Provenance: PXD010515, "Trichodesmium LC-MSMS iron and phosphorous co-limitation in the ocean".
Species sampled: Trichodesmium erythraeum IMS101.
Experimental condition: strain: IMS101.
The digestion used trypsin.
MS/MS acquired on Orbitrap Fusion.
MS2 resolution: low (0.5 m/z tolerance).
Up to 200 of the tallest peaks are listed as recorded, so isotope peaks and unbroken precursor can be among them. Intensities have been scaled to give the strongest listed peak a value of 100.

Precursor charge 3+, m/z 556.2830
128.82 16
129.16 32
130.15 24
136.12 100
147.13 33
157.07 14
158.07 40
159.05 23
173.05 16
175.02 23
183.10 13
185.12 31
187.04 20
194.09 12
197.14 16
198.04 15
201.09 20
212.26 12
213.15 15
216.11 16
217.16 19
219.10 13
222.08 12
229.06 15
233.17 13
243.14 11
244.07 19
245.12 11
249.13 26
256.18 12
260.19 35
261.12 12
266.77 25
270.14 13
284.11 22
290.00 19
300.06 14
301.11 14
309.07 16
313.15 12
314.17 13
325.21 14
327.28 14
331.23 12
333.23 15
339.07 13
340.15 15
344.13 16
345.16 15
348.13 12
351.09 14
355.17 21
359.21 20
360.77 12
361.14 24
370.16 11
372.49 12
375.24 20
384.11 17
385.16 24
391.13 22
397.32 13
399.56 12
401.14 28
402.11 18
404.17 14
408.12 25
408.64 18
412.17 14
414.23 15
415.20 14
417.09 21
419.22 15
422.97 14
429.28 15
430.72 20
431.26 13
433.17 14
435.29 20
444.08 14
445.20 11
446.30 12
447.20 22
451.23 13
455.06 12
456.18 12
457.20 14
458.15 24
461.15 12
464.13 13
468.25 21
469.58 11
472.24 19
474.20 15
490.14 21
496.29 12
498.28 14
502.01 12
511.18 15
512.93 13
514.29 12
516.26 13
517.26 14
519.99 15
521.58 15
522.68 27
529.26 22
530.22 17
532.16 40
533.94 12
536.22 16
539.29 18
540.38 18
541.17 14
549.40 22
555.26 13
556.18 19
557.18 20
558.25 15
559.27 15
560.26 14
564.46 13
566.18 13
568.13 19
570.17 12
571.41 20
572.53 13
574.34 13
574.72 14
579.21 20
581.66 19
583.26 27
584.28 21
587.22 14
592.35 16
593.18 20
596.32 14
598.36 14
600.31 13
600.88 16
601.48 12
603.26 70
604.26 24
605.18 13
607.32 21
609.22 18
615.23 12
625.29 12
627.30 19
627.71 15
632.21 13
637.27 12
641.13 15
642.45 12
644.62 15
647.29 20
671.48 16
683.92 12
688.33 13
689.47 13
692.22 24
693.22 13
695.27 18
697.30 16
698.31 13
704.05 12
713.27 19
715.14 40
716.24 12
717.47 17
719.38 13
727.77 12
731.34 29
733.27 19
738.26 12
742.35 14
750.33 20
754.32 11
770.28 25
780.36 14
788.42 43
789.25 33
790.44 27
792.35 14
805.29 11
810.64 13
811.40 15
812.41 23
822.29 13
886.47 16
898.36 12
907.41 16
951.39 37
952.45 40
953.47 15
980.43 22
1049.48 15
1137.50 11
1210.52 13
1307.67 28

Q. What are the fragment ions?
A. 147.13 (y1+) | 260.19 (y2+) | 375.24 (y3+) | 731.34 (y6+) | 788.42 (y7+) | 951.39 (y8+) | 243.14 (b2+) | 314.17 (b3+) | 385.16 (b4+) | 532.16 (b5+) | 129.16 (y1-H2O+) | 603.26 (y5+ or b6+) | 136.12 (Imm-Y)

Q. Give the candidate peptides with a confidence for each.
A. LEAAM(ox)ALYGQDIDIK
Chance of being right: 99%
Could also be: none

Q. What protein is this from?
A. Aminomethyltransferase (gcvT, Q113P0), residues 245 to 259.

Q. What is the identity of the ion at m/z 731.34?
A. The ion observed at m/z 731.34 is y6+. It represents the last 6 residues (QDIDIK), charge 1+.